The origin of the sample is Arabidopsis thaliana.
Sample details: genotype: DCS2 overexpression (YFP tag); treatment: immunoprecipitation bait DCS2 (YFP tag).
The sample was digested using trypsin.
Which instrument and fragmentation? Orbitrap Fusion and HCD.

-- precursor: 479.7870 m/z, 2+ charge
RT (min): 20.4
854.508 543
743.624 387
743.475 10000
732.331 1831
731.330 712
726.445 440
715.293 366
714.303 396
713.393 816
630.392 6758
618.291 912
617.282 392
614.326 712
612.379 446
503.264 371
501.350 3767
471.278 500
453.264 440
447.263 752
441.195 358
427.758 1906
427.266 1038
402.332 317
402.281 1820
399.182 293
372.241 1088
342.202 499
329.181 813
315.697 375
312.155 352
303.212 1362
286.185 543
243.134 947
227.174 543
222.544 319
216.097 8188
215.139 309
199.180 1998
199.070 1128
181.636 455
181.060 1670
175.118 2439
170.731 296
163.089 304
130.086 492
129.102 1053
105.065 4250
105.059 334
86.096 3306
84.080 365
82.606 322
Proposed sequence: SQLEVVKR (0.99)
Share of listed intensity explained: 70%
Fragment matches:
  84.080 imm K-NH3
  86.096 imm L/I
  175.118 y1
  199.070 b2-NH3
  215.139 internal LE-CO
  216.097 b2
  243.134 internal LE
  286.185 y2-NH3
  303.212 y2
  312.155 b3-NH3
  315.697 y5++
  329.181 b3
  342.202 internal LEV
  372.241 y6++
  402.281 y3
  427.266 y7-H2O++
  427.758 y7-NH3++
  441.195 b4-NH3
  471.278 prec-NH3++
  501.350 y4
  612.379 y5-H2O
  630.392 y5
  726.445 y6-NH3
  743.475 y6
  854.508 y7-NH3